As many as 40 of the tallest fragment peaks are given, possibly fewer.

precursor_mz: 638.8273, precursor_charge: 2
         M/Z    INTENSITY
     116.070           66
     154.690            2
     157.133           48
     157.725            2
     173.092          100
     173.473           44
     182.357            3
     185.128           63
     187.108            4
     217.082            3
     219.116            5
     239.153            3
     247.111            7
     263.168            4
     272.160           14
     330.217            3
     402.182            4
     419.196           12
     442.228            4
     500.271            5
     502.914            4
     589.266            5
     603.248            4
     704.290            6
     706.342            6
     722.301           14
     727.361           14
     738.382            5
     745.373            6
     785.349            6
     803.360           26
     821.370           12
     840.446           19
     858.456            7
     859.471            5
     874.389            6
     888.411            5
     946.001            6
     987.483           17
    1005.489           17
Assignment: AIVDTGTSLM[+15.9949]VGP (99%)
Mods: oxidation on M10
Molecular formula: C54H93N13O20S
Calculated monoisotopic mass: 1275.6381 Da
Matched intensity: 69%
Source protein: Cathepsin D (CTSD, P07339)
Taxon: Homo sapiens
Measured neutral mass: 1275.640 Da
Assignments:
116.07	y1
157.13	a2
173.09	y2
185.13	b2
217.08	internal DT
219.12	internal M[+15.9949]V-CO
247.11	internal M[+15.9949]V
272.16	y3
419.20	y4
500.27	b5
727.36	b8-H2O
745.37	b8
840.45	b9-H2O
858.46	b9
987.48	b10-H2O
1005.49	b10

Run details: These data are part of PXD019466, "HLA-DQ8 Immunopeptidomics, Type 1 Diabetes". Species: Homo sapiens. No protease was added before measurement. Acquired on Orbitrap Fusion.